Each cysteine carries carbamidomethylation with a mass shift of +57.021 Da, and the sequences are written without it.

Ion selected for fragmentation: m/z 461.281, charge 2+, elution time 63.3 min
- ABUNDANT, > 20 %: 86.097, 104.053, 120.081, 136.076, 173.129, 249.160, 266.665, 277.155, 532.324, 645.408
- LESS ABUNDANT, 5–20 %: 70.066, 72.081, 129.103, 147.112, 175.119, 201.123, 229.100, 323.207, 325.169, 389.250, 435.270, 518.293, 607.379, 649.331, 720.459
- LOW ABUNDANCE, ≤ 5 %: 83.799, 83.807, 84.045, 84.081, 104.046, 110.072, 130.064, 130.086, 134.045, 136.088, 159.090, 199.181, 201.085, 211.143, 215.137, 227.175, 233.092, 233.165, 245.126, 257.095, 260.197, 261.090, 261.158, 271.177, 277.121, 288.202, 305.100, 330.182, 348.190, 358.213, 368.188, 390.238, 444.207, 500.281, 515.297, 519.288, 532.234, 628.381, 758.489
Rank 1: YILPFLR (99%)
PTMs: none
Elemental formula: C47H72N10O9
Monoisotopic mass: 920.5484 Da
Protein match: CRAL-TRIO domain-containing protein (PSYICH_LOCUS2258, A0A9P0G783)
Protein positions: 54-60
Residues whose order the peaks leave open: none
Interpreted peaks: 70.066 [immonium P], 86.097 [immonium L/I], 120.081 [immonium F], 136.076 [immonium Y], 175.119 [y1], 199.181 [int IL-CO], 211.143 [int LP], 227.175 [int IL], 233.165 [int FL-CO], 245.126 [int PF], 249.160 [a2], 261.158 [int FL], 266.665 [y4^2], 271.177 [y2-NH3], 277.155 [b2], 288.202 [y2], 323.207 [y5^2], 358.213 [int LPF], 390.238 [b3], 435.270 [y3], 515.297 [y4-NH3], 532.324 [y4], 628.381 [y5-NH3], 645.408 [y5], 758.489 [y6]

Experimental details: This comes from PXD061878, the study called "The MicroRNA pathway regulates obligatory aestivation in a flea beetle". This one is from Psylliodes chrysocephalus. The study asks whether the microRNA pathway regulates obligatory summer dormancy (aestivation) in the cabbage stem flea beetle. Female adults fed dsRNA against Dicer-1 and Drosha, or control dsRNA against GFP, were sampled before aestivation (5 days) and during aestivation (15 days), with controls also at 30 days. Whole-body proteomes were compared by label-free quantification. Sample details: material: whole body, adult females (pool of 4). Proteolysis: trypsin. The instrument in this experiment was Q Exactive; ions were fragmented by HCD.